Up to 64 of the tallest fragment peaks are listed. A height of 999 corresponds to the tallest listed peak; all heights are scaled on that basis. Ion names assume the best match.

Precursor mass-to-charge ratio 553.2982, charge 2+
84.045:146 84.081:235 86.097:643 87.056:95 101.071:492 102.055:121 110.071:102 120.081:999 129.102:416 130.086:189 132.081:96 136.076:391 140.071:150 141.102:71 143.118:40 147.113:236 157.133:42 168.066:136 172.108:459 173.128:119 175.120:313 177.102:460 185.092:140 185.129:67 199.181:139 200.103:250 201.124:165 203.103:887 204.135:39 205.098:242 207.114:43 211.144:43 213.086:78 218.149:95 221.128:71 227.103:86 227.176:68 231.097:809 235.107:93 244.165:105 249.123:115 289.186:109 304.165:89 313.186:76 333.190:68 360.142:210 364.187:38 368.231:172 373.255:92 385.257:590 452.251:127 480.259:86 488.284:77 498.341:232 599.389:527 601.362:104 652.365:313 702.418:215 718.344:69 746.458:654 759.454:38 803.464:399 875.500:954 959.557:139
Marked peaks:
ion	m/z
imm(F)	120.081
y7	875.500
a2	203.103
b2	231.097
y6	746.458
imm(L/I)	86.097
y3	385.257
y5	599.389
y1	175.120
y4	498.341
b3	360.142
y3-NH3	368.231
imm(E-H2O)	84.045
imm(E)	102.055
int(FT)	249.123
b2-H2O	213.086
int(FT-CO)	221.128
int(LP)	211.144
Proposed sequence: TEEFTLPIR
Assignment confidence: 0.99
Not ruled out: nothing close
Modified residues: none; Formula: C50H80N12O16; Precursor error: +0.3 ppm; Matched intensity: 51%; Bonds covered: 6 of 8; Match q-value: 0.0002; Precursor neutral mass: 1104.582 Da

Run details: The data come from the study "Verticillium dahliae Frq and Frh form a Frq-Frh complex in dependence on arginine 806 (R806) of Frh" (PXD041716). Source organism: Verticillium dahliae JR2. Sample details: strain: JR2; material: mycelium; medium: simulated xylem medium; time: 2 days; extract: GFP pull-down eluate. Proteolysis was carried out with trypsin. MS instrument: Q Exactive HF. These are deconvoluted peaks, so an ion of higher charge, the precursor included, can appear at its 1+ m/z.